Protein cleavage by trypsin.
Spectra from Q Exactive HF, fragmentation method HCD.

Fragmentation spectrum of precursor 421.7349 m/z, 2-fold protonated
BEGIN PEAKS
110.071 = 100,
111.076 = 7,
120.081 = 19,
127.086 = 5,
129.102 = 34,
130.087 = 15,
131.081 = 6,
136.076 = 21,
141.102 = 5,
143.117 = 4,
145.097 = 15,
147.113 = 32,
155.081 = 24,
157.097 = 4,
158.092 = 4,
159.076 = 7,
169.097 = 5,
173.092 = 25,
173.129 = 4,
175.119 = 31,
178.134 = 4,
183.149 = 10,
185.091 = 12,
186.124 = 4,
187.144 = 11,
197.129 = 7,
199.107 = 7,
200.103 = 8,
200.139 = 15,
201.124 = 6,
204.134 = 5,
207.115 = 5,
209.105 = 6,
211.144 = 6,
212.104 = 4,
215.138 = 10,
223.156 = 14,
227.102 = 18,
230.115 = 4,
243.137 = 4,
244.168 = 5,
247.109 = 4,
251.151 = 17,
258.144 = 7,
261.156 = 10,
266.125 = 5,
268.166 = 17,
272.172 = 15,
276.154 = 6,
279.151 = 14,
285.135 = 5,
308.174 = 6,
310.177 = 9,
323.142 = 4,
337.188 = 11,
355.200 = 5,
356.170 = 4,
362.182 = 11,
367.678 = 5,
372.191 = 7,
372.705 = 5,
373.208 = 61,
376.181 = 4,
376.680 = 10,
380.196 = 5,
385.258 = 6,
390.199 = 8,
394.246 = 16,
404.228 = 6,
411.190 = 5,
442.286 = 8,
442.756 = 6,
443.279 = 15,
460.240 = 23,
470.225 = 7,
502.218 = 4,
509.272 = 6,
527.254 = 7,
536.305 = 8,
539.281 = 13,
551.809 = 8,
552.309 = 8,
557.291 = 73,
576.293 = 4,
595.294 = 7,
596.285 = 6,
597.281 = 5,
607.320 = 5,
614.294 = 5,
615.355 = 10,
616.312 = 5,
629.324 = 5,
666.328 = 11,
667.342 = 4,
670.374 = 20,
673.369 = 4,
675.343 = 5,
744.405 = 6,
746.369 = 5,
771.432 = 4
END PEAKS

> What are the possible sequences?
* ATLPSPEK	near certain

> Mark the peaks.
129.102 y(1)-H2O
130.087 y(1)-NH3
145.097 a(2)
147.113 y(1)
155.081 b(2)-H2O
173.092 b(2)
258.144 y(2)-H2O
268.166 b(3)-H2O
276.154 y(2)
279.151 y(5)(2+)
355.200 y(3)-H2O
373.208 y(3)
411.190 internal PSPE
460.240 y(4)
539.281 y(5)-H2O
557.291 y(5)
670.374 y(6)
771.432 y(7)

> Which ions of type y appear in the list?
y1, y2, y3, y4, y5, y6 and y7.

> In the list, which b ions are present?
b2.